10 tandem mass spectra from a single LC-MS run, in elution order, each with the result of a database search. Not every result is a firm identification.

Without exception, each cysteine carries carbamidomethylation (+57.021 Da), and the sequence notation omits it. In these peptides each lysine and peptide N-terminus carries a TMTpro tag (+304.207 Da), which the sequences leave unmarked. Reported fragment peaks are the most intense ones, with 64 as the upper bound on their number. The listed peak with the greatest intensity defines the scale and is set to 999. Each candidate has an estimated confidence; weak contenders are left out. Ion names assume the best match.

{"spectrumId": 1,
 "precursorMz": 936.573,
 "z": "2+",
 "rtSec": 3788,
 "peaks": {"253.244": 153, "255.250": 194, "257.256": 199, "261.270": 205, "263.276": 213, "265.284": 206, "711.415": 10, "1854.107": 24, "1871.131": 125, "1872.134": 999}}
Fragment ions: 711.415 = b(7)++, 1872.134 = parent+
Peptide candidates:
1. AQLENEKK, tentative, 60%

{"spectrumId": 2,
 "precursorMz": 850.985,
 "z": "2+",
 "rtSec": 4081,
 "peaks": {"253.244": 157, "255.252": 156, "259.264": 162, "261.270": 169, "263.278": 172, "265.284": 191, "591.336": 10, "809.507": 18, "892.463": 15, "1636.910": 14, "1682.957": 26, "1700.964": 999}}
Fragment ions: 591.336 = b(3)+, 809.507 = y(5)+, 892.463 = b(6)+, 1700.964 = parent+
Peptide candidates:
1. TGQSVDSGTIK, tentative, 60%

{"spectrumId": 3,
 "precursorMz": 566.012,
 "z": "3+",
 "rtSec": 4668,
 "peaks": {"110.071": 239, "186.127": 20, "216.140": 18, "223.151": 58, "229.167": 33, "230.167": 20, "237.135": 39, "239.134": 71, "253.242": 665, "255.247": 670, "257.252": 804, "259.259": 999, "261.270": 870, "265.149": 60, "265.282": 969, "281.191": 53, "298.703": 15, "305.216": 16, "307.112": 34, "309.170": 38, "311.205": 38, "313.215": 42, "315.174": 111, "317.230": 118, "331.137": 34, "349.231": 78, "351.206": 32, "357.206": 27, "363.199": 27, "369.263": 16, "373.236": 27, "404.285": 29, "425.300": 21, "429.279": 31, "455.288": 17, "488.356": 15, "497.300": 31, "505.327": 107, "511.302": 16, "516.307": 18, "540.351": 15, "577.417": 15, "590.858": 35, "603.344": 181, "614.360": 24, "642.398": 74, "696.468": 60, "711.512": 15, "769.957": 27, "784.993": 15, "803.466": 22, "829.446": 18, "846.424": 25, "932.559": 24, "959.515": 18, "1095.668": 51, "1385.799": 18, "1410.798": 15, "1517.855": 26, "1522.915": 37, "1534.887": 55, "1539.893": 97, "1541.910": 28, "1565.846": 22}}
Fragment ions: 369.263 = b(1)++, 516.307 = y(4)+, 590.858 = b(5)++, 603.344 = y(5)+, 846.424 = y(7)+, 959.515 = y(8)+
Peptide candidates:
1. KLQDSVLER, good, 90%
Chemical formula: C62[13C]14H132N16[15N]4O22
Calculated mass: 1695.0176 Da
From protein: Golgi phosphoprotein 3-like (Golph3l, G3H2X3)
Protein positions: 202-210

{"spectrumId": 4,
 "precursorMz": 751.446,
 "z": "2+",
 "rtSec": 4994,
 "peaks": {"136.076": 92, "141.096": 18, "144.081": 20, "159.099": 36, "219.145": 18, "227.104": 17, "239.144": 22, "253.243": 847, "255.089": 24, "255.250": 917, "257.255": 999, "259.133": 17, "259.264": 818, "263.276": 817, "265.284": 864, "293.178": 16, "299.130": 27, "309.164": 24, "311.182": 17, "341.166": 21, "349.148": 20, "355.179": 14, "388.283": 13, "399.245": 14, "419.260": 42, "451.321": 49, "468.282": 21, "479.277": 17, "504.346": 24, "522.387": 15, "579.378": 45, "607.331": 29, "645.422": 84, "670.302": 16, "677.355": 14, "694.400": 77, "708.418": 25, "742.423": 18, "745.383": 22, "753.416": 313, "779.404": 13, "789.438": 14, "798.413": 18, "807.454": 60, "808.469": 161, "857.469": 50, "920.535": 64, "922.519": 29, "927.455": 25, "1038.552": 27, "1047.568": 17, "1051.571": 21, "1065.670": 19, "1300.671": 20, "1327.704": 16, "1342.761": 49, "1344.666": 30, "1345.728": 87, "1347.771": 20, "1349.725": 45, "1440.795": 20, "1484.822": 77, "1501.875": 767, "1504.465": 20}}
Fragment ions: 136.076 = Imm-Y, 419.260 = b(1)+, 451.321 = y(1)+, 504.346 = a(2)+, 645.422 = b(3)+, 694.400 = y(3)+, 857.469 = y(4)+, 922.519 = b(5)+, 1051.571 = b(6)+, 1501.875 = parent+
Peptide candidates:
1. NIIYNEK, good, 90%
Chemical formula: C56[13C]14H114N12[15N]4O19
Calculated mass: 1500.8797 Da

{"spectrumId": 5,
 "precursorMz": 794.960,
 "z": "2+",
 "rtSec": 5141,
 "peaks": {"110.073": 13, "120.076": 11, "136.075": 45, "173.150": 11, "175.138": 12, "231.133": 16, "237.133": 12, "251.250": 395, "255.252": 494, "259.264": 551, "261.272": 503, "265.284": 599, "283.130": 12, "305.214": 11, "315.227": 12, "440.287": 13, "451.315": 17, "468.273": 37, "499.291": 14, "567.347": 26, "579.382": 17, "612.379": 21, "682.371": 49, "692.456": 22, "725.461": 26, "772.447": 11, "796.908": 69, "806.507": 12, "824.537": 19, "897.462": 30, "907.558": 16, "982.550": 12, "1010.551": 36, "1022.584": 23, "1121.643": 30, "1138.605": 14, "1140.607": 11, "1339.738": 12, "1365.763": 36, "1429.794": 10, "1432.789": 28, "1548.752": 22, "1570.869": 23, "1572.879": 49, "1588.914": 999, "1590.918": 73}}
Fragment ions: 136.075 = Imm-Y, 305.214 = whole tag, 440.287 = a(1)+, 451.315 = y(1)+, 468.273 = b(1)+, 567.347 = b(2)+, 579.382 = y(2)+, 682.371 = b(3)+, 692.456 = y(3)+, 806.507 = y(4)+, 897.462 = b(5)+, 907.558 = y(5)+, 982.550 = a(6)+, 1010.551 = b(6)+, 1022.584 = y(6)+, 1121.643 = y(7)+, 1138.605 = b(7)+, 1588.914 = parent+
Peptide candidates:
1. YVDTNLQK, good, 90%
Chemical formula: C59[13C]14H119N13[15N]4O21
Calculated mass: 1587.9118 Da

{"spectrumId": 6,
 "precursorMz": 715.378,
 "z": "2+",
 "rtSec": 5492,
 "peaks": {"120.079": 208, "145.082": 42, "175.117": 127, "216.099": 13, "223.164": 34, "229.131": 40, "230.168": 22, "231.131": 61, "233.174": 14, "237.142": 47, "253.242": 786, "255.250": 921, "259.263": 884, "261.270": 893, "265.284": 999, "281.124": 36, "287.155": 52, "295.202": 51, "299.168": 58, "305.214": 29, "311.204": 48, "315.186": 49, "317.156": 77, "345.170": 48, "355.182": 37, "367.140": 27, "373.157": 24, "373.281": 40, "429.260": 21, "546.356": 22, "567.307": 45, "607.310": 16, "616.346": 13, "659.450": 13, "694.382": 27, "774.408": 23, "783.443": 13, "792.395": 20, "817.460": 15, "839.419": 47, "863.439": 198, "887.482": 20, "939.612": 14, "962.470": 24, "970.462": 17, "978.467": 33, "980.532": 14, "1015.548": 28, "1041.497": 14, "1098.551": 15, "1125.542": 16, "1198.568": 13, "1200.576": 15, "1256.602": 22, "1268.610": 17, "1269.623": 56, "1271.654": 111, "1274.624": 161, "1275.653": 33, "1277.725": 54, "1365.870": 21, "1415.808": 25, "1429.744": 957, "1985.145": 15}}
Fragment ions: 120.079 = Imm-F, 175.117 = y(1)+, 305.214 = whole tag, 567.307 = b(2)+, 792.395 = y(8)+, 839.419 = b(6)+, 863.439 = y(9)+, 970.462 = b(7)+, 978.467 = y(10)+, 1041.497 = b(8)+, 1429.744 = parent+
Peptide candidates:
1. FDAGSGMATIR, good, 90%
Chemical formula: C55[13C]7H101N15[15N]2O19S
Calculated mass: 1428.7356 Da

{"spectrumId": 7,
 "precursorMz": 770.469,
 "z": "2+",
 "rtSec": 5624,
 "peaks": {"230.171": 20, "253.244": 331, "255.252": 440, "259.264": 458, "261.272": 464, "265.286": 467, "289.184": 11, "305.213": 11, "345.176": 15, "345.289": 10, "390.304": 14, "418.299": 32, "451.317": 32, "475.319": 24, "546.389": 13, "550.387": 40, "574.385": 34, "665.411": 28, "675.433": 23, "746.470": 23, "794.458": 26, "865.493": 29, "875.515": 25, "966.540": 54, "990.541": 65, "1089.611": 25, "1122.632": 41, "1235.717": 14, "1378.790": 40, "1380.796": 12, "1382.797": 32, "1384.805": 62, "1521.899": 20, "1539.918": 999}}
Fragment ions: 305.213 = whole tag, 390.304 = a(1)+, 418.299 = b(1)+, 451.317 = y(1)+, 475.319 = b(2)+, 546.389 = a(3)+, 550.387 = y(2)+, 574.385 = b(3)+, 665.411 = y(3)+, 675.433 = b(4)+, 746.470 = b(5)+, 794.458 = y(4)+, 865.493 = y(5)+, 875.515 = b(6)+, 966.540 = y(6)+, 990.541 = b(7)+, 1089.611 = b(8)+, 1122.632 = y(8)+, 1539.918 = parent+
Peptide candidates:
1. LGVTAEDVK, good, 90%
Chemical formula: C56[13C]14H120N12[15N]4O21
Calculated mass: 1538.9165 Da
From protein: Malate dehydrogenase (Mdh1, G3HDQ2)
Protein positions: 171-179

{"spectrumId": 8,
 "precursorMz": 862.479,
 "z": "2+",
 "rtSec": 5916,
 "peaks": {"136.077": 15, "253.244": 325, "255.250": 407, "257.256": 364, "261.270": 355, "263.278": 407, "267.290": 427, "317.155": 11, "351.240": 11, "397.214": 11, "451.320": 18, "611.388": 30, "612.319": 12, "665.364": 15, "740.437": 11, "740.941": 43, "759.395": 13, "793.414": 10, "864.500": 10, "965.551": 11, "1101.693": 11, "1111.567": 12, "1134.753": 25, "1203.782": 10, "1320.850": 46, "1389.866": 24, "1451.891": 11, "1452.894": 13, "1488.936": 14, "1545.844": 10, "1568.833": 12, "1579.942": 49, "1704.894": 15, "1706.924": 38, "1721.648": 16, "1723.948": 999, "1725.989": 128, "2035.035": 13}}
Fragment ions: 136.077 = Imm-Y, 451.320 = y(1)+, 759.395 = b(4)+, 965.551 = y(6)+, 1723.948 = parent+
Peptide candidates:
1. GSYFGTENLK, tentative, 60%

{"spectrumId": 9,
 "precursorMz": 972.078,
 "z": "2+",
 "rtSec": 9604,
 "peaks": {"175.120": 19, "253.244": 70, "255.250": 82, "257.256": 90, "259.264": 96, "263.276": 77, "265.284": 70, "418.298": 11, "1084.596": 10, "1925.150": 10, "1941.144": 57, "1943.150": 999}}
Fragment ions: 175.120 = y(1)+, 418.298 = b(1)+, 1084.596 = y(9)+, 1943.150 = parent+
Peptide candidates:
1. LLGASLPLLSEEQLR, tentative, 60%

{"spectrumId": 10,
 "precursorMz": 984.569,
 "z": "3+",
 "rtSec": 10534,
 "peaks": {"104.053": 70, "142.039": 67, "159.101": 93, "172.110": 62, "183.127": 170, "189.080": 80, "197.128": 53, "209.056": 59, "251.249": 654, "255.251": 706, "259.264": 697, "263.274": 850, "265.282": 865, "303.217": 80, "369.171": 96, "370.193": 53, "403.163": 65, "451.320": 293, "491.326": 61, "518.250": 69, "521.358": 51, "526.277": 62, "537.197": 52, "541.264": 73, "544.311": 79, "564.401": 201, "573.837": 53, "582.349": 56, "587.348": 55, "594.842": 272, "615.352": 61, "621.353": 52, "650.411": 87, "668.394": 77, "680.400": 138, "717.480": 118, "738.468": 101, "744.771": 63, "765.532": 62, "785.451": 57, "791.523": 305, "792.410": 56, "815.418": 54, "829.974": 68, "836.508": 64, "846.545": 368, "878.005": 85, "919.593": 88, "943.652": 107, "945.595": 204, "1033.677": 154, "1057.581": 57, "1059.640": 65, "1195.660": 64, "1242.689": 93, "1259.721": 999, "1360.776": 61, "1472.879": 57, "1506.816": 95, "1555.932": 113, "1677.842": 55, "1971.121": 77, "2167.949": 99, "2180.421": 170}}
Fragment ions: 104.053 = Imm-M, 451.320 = y(1)+, 564.401 = y(2)+, 573.837 = y(7)-NH3++, 717.480 = b(4)+, 791.523 = y(4)+, 919.593 = y(5)+, 945.595 = b(6)+, 1059.640 = b(7)+, 1242.689 = b(9)-NH3+, 1259.721 = b(9)+
Peptide candidates:
1. SVILEVNEAVLTESMIQNLIK, good, 90%
Chemical formula: C119[13C]14H229N27[15N]4O40S
Calculated mass: 2950.6910 Da

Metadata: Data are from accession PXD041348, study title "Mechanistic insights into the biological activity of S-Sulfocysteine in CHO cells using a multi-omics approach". The sample was obtained from Cricetulus griseus. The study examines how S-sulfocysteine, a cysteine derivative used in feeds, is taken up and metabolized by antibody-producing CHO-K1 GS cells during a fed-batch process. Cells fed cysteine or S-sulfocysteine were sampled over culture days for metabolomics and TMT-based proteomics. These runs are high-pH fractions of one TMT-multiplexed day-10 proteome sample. Experimental condition: run type: fraction series; strain: CHO-K1 GS; material: cells; extract: tryptic peptides, high pH reversed-phase fraction; fraction: fraction 3. Proteolytic enzyme: trypsin. The spectra were recorded on timsTOF Pro.